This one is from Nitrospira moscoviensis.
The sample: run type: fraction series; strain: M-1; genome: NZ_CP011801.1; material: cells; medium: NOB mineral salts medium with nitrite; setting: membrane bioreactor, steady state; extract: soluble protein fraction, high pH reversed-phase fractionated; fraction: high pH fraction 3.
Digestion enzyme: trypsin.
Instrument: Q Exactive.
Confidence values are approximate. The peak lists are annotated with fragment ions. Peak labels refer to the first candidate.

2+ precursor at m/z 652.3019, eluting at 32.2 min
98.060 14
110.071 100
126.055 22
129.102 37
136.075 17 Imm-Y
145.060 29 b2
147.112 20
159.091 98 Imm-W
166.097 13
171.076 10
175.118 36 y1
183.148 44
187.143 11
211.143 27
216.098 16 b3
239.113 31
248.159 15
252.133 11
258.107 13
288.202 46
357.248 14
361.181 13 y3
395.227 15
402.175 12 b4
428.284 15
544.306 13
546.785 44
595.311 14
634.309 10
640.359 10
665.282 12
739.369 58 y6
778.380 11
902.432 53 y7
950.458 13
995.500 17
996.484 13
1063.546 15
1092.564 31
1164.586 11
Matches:
  SGAWYSYKGER (prob. 99%)
Calculated monoisotopic mass: 1302.5993 Da; Share of listed intensity explained: 33%; Bonds covered: 6 of 10; Protein's organism: Nitrospira moscoviensis; Neutral mass: 1302.589 Da; Order taken from the database: S1-G2, S6-K8, G9-E10
Another precursor seems to contribute: IPPPSGNPDAPLK, 2+, precursor 651.85. Ions: y1 147.112, b2 211.143, y3 357.248, y4 428.284, y6 640.359, y11 1092.564